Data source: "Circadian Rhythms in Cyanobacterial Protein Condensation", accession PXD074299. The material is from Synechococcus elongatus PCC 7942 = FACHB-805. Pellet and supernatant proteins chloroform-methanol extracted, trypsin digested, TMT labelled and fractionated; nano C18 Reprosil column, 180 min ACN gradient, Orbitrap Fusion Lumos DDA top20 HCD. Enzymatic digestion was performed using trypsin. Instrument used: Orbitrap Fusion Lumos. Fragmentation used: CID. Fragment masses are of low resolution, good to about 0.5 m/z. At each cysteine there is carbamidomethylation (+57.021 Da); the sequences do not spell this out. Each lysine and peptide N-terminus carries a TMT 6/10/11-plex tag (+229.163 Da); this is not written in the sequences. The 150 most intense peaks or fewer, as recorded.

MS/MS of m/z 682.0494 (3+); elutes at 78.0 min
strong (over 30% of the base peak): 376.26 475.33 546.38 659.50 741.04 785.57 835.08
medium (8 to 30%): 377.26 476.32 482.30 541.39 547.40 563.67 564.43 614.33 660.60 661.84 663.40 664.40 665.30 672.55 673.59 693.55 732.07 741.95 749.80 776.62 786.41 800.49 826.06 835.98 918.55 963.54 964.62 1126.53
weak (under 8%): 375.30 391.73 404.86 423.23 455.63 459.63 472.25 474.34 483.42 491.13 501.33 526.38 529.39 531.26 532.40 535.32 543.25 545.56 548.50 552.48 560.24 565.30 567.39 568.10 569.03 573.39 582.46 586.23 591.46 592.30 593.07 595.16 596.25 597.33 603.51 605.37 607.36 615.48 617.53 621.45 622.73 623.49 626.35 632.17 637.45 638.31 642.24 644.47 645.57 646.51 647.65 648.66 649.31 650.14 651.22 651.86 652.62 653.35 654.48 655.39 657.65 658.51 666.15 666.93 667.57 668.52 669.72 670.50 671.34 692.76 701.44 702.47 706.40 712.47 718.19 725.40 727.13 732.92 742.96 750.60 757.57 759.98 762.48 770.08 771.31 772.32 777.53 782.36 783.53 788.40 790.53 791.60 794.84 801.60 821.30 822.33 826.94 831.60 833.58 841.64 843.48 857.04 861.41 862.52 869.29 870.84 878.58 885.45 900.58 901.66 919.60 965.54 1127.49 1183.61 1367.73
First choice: AEALSVYYGN(deam)SLAVK
Conf.: 98%
Other contenders: none in contention
Modified residues: deamidation on N10
Calculated mass: 2043.1294 Da
Mass error: -1.5 ppm
Bonds covered: 11 of 14
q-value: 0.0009
Observed mass: 2043.126 Da
Residues the ladder does not order: A1-A3, N10-S11
Peak identities:
376.26: y1
377.26: y1 isotope
475.33: y2
476.32: y2 isotope
482.30: b7++
501.33: b3
541.39: y8++
546.38: y3
547.40: y3 isotope
563.67: b8++
614.33: b4
615.48: b4 isotope
659.50: y4
660.60: y4 isotope
663.40: y10-H2O++
672.55: y10++
693.55: b11++
701.44: b5
702.47: b5 isotope
741.04: b12-H2O++
749.80: b12++
776.62: b13-H2O++
785.57: b13++
800.49: b6
801.60: b6 isotope
826.06: b14-H2O++
835.08: b14++
918.55: y7
919.60: y7 isotope
963.54: b7
964.62: b7 isotope
1126.53: b8
1127.49: b8 isotope
1183.61: b9